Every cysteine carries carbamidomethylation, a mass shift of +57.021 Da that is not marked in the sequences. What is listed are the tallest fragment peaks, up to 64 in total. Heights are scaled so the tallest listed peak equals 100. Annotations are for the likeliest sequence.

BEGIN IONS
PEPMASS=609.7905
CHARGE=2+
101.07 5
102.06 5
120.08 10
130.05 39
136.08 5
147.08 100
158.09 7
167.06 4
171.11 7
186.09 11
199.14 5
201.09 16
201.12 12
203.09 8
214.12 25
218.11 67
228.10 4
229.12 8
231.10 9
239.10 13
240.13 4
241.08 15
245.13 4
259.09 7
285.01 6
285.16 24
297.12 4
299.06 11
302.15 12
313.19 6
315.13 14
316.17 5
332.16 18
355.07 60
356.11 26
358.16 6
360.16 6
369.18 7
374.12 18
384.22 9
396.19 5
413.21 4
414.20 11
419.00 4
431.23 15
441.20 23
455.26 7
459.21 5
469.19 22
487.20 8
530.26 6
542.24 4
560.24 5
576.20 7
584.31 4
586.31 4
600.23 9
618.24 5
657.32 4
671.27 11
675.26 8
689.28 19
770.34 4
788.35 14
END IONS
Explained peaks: 147.08 -> y1 +Q, 218.11 -> y2 +A, 332.16 -> y3 +N, 259.09 -> b2 +EE, 374.12 -> b3 +D, 487.20 -> b4 +I, 618.24 -> b5 +M, 689.28 -> b6 +A, 788.35 -> b7 +V, 130.05 -> y1-17, 201.09 -> y2-17, 315.13 -> y3-17, 413.21 -> y4-18, 414.20 -> y4-17, 584.31 -> y6-17, 241.08 -> b2-18, 356.11 -> b3-18, 469.19 -> b4-18, 600.23 -> b5-18, 671.27 -> b6-18, 770.34 -> b7-18, 102.06 -> a1, 231.10 -> a2, 459.21 -> a4, 158.09 -> internal NA-28, 171.11 -> internal AV, 186.09 -> internal NA, 199.14 -> internal VV, 201.12 -> internal DI-28, 203.09 -> internal MA, 214.12 -> internal VN, 229.12 -> internal DI, 245.13 -> internal IM, 285.16 -> internal VNA, 302.15 -> internal MAV, 313.19 -> internal VVN, 316.17 -> internal IMA, 358.16 -> internal EDI, 360.16 -> internal DIM, 384.22 -> internal AVVN, 101.07 -> Imm-Q
Peptide: EEDIMAVVNAQ (0.99)
Modifications: none | Chemical formula: C50H83N13O20S | Calculated monoisotopic mass: 1217.5598 Da | Share of listed intensity explained: 74% | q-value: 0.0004 | Taxon: Burkholderia thailandensis | Neutral mass: 1217.566 Da | Order taken from the database: none

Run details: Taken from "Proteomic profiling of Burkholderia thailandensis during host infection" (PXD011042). The study covers Homo sapiens and Burkholderia thailandensis. Sample conditions: extract: total lysate (input); fraction: gel band 10. The proteins were cleaved with trypsin. For these measurements the instrument was Q Exactive.